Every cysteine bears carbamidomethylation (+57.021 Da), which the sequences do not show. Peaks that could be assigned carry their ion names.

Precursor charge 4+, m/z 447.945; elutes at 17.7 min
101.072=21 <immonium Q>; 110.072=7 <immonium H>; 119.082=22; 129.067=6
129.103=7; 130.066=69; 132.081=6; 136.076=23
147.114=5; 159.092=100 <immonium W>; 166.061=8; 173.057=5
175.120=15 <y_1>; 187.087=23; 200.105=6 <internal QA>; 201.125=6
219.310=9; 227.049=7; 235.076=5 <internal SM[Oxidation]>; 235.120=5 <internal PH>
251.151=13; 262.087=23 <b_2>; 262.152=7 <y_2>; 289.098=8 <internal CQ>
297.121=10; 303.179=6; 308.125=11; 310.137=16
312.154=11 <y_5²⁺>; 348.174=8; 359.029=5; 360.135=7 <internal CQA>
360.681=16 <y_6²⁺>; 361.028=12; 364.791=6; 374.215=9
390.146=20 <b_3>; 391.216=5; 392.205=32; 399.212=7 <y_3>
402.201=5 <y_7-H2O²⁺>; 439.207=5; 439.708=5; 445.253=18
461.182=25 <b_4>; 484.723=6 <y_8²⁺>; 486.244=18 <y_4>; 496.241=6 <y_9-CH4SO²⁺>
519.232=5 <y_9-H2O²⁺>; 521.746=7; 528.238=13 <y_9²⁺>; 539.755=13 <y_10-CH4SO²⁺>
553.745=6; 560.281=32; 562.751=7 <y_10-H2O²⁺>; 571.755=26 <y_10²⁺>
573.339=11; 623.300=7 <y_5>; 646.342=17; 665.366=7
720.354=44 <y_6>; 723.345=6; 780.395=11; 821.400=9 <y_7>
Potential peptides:
- TCQAWSSM[Oxidation]TPHSHSR (0.99)
Chemical formula: C72H109N25O25S2
Intensity explained: 49%
Source protein: Apolipoprotein(a) (LPA, P08519)
Taxon: Homo sapiens
Observed mass: 1787.751 Da

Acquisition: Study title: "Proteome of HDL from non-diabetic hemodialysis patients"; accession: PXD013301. Sample: Homo sapiens. Recorded for this sample: material: HDL from plasma; clinical group: hemodialysis, non-diabetic. The digest was prepared with trypsin. MS/MS acquired on Q Exactive.